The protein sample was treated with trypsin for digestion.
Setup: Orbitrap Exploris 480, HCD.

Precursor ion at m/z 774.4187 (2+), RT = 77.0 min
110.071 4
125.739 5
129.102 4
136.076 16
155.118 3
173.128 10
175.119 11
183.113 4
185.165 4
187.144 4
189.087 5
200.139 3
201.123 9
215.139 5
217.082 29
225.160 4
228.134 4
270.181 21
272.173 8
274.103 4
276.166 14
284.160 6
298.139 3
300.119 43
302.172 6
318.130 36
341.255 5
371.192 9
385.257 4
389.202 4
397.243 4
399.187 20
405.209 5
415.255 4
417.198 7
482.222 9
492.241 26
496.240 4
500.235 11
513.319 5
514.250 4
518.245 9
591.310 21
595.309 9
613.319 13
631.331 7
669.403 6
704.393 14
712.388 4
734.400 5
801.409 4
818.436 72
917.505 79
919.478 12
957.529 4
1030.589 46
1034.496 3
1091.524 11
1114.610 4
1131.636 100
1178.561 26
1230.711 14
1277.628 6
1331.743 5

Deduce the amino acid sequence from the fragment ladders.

The precursor sits at m/z 774.4187 with charge 2+, so the neutral mass is 1546.823 Da.

y series, read from the C-terminus, beginning at water plus a proton (19.018):
y1 175.119: +156.101 = R
y2 276.166: +101.047 = T
y3 405.209: +129.043 = E
y4 492.241: +87.032 = S
y5 591.310: +99.069 = V
y6 704.393: +113.083 = L/I
y7 818.436: +114.043 = N
y8 917.505: +99.069 = V
y9 1030.589: +113.084 = L/I
y10 1131.636: +101.047 = T
y11 1230.711: +99.075 = V
y12 1331.743: +101.032 = T
From the final y ion to the full peptide (MH+): 216.09 = maybe C + L/I, or D + T, or E + S; order not shown

Reading the b ions from the N-terminus, with a proton (1.007) as the start:
b2 217.082: +216.075 = maybe C + L/I, or D + T, or E + S; order not shown
b3 318.130: +101.048 = T
b4 417.198: +99.068 = V
b5 518.245: +101.047 = T
b6 631.331: +113.086 = L/I
b? 957.529: +326.198 = a gap, not read here

Reading, N- to C-terminus: [216.075]TVTLVNLVSETR (unresolved stretches are given as masses). Mass does not tell L from I, so L stands for either.

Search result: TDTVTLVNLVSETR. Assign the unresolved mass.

216.075: TD, 216.075 by calculation
Total: 1546.820 Da calculated, 1546.823 Da from the precursor.

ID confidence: 0.99
Peak assignments: [(175.119, "y1"), (276.166, "y2"), (405.209, "y3"), (492.241, "y4"), (591.310, "y5"), (704.393, "y6"), (818.436, "y7"), (917.505, "y8"), (1030.589, "y9"), (1131.636, "y10"), (1230.711, "y11"), (1331.743, "y12"), (217.082, "b2"), (318.130, "b3"), (417.198, "b4"), (518.245, "b5"), (631.331, "b6"), (957.529, "b9"), (801.409, "y7-17"), (1114.610, "y10-17"), (300.119, "b3-18"), (399.187, "b4-18"), (500.235, "b5-18"), (613.319, "b6-18"), (712.388, "b7-18"), (189.087, "a2"), (389.202, "a4"), (173.128, "internal TV-28"), (183.113, "internal TV-18"), (187.144, "internal TL-28"), (200.139, "internal NL-28"), (201.123, "internal TV"), (215.139, "internal TL"), (228.134, "internal NL"), (284.160, "internal TVT-18"), (302.172, "internal TVT"), (415.255, "internal TVTL")]